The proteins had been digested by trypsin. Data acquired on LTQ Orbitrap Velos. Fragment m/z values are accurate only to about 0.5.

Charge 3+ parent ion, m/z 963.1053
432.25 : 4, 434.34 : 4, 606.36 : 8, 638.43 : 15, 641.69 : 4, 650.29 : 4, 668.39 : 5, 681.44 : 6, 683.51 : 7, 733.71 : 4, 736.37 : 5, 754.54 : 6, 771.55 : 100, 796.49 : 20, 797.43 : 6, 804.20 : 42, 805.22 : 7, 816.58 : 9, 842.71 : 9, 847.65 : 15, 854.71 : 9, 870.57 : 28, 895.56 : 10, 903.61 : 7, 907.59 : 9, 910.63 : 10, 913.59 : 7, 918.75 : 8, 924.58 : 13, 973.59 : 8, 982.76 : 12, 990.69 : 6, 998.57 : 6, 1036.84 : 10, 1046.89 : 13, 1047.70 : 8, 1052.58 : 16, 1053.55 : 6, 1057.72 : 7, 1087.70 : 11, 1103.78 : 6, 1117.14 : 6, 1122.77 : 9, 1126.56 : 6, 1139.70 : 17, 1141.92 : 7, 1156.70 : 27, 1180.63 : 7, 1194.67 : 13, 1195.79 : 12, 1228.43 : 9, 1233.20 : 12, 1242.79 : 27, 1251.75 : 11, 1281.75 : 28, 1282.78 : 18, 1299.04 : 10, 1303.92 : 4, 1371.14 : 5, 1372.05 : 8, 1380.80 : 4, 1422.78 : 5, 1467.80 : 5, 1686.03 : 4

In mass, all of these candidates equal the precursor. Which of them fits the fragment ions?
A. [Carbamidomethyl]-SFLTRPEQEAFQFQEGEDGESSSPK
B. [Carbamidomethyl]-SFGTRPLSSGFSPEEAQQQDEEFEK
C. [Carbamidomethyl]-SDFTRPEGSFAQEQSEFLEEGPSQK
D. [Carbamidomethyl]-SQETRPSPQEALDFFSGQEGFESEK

Choice B ([Carbamidomethyl]-SFGTRPLSSGFSPEEAQQQDEEFEK).

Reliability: 85%
Annotation: [(681.44, "y5"), (796.49, "y6"), (924.58, "y7"), (1052.58, "y8"), (1180.63, "y9"), (1251.75, "y10"), (1380.80, "y11"), (804.20, "y13^2+"), (847.65, "y14^2+"), (1036.84, "y18^2+"), (1141.92, "y20^2+"), (1299.04, "y23^2+"), (1372.05, "y24^2+"), (606.36, "b5"), (816.58, "b7"), (903.61, "b8"), (990.69, "b9"), (1194.67, "b11"), (1281.75, "b12"), (641.69, "b12^2+"), (754.54, "b14^2+"), (854.71, "b16^2+"), (918.75, "b17^2+"), (982.76, "b18^2+"), (1046.89, "b19^2+"), (1233.20, "b22^2+"), (1371.14, "b24^2+"), (432.25, "b4-H2O"), (973.59, "b9-NH3 or b18-H2O^2+"), (797.43, "y6 iso1"), (1053.55, "y8 iso1"), (1195.79, "b11 iso1"), (1282.78, "b12 iso1")]